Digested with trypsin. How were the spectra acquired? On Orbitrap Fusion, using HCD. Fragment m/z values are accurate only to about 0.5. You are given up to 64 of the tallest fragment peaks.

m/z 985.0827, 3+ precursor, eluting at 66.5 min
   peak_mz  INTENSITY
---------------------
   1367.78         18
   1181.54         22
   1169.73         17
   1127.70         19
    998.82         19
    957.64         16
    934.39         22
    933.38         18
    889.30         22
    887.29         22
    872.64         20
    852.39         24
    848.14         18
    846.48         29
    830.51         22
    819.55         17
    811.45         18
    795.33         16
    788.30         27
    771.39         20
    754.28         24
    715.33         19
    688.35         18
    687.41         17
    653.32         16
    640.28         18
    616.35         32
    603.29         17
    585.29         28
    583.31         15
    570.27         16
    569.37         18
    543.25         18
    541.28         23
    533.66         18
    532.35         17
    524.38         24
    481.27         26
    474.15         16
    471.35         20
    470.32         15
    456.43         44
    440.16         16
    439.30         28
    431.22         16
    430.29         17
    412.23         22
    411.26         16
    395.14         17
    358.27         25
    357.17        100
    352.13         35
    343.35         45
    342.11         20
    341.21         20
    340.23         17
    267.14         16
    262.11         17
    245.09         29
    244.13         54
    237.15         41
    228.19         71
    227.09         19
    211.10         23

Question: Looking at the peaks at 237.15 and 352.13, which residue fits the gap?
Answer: They sit 114.98 apart, and that matches aspartate (D) (residue mass 115.03).

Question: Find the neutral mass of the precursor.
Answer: M = (m/z − 1.00728) × 3 = 2952.226 Da.

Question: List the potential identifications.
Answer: LNEVLEGQDEFFTSYDDVHESFDAM(ox)
Confidence: 99%

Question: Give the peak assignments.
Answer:
mz,ion
237.15,y2
352.13,y3
715.33,y6
852.39,y7
1181.54,y10
228.19,b2
357.17,b3
456.43,b4
569.37,b5
887.29,b15++
481.27,y4-H2O
933.38,y8-H2O
340.23,b3-NH3
439.30,b4-NH3
358.27,b3 isotope

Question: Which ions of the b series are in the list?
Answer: b2, b3, b4, b5 and b15.

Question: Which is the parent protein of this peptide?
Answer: Eukaryotic initiation factor 4A-1 (EIF4A1, P41376), residues 20 to 44; the same sequence is also encoded elsewhere (other genes: 2).

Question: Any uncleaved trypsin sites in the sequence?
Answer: No.